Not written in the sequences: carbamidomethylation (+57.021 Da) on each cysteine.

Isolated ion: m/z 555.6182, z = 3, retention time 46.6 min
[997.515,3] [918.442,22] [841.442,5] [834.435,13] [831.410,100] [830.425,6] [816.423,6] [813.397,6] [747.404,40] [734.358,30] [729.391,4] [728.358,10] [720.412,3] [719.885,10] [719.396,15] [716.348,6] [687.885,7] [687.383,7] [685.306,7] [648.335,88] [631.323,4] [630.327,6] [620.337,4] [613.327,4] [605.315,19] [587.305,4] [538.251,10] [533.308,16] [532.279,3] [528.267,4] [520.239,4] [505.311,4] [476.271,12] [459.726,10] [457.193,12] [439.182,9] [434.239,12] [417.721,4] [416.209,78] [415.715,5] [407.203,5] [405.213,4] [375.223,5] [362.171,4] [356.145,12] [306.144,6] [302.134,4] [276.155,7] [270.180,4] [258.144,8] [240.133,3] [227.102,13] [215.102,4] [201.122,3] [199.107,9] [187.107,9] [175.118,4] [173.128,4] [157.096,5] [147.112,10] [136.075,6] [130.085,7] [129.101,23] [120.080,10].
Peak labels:
- y1 +K, 147.112
- y2 +Q[Deamidated], 276.155
- y3 +V, 375.223
- y4 +T, 476.271
- y5 +E, 605.315
- y6 +E, 734.358
- y7 +P, 831.410
- y7^2+, 416.209
- y8 +S, 918.442
- y8^2+, 459.726
- b4, 434.239
- b5 +V, 533.308
- b6 +D, 648.335
- b7 +V, 747.404
- b8 +S, 834.435
- b8^2+, 417.721
- y1-H2O, 129.101
- y1-NH3, 130.085
- y2-H2O, 258.144
- y5-H2O, 587.305
- y6-H2O, 716.348
- y7-H2O, 813.397
- y7-H2O^2+, 407.203
- b2-NH3, 199.107
- b6-H2O, 630.327
- b7-H2O, 729.391
- b8-H2O, 816.423
- a5, 505.311
- a6, 620.337
- int(TV-CO), 173.128
- int(VS), 187.107
- int(TV), 201.122
- int(VD), 215.102
- int(PE), 227.102
- int(DVS), 302.134
- int(SAF), 306.144
- int(PEE), 356.145
- int(FVD), 362.171
- int(SAFV), 405.213
- int(PEET), 457.193
- int(PEETVQ[Deamidated]), 685.306
- immonium F, 120.080
Match: KSAFVDVSPEETVQ[Deamidated]K
Est. probability: 0.99
Modifications: deamidation on Q14; Calculated mass: 1663.8305 Da; Explained intensity: 83%; Neutral mass: 1663.833 Da; Order taken from the database: K1-F4

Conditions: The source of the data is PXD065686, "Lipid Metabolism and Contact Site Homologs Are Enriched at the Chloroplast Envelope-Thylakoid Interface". Sample from Lathyrus oleraceus. Recorded for this sample: material: chloroplast membrane fraction; extract: sucrose gradient membrane fraction, in-gel tryptic digest. Proteins were proteolysed with trypsin. Acquisition was done on Orbitrap Eclipse.